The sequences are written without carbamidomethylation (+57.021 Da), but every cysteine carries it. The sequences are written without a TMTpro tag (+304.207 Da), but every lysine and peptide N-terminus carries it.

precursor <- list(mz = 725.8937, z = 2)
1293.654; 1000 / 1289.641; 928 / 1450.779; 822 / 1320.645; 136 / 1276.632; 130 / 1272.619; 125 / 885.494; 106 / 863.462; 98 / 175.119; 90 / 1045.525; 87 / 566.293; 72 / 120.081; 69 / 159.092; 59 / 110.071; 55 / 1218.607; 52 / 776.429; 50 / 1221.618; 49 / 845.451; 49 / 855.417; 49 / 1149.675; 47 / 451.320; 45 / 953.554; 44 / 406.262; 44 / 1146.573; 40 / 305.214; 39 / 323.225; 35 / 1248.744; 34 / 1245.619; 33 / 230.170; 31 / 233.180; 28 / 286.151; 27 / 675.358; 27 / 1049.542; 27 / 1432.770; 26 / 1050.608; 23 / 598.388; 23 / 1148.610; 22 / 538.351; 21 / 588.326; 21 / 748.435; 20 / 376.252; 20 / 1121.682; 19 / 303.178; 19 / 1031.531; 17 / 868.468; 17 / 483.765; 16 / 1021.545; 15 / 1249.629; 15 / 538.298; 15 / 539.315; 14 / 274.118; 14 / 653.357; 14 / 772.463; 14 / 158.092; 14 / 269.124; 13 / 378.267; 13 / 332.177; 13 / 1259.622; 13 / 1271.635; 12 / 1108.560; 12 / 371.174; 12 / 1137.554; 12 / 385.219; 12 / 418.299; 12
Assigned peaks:
y1 +R 175.119
y2 +Q 303.178
y4 +WV 588.326
y5 +S 675.358
y7 +PL 885.494
y8 +C 1045.525
b1 +T 406.262
b2 +C 566.293
b4 +PL 776.429
b5 +S 863.462
b6 +W 1049.542
b7 +V 1148.610
y1-NH3 158.092
y2-NH3 286.151
y3-NH3 385.219
y7-NH3 868.468
b5-H2O 845.451
b6-H2O 1031.531
a1 378.267
a2 538.298
a4 748.435
a6 1021.545
precursor 1450.779
immonium W 159.092
tag ion 305.214
Leading candidate: TCPLSWVQR
Probability: 0.99
Monoisotopic mass: 1449.7723 Da
Error: +0.4 ppm
Share of listed intensity explained: 35%
Bonds covered: 7 of 8
Organism: Rattus norvegicus
Measured neutral mass: 1449.773 Da

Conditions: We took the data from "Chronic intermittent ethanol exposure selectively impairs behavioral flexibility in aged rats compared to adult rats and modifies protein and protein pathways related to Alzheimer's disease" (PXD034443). The sample under study is from Rattus norvegicus. Recorded for this sample: material: hippocampus; time: aged (70 weeks old at start); tmt mix: ethanol gavage and water gavage rats; fraction: 12. Digest: trypsin. Instrument: Q Exactive HF.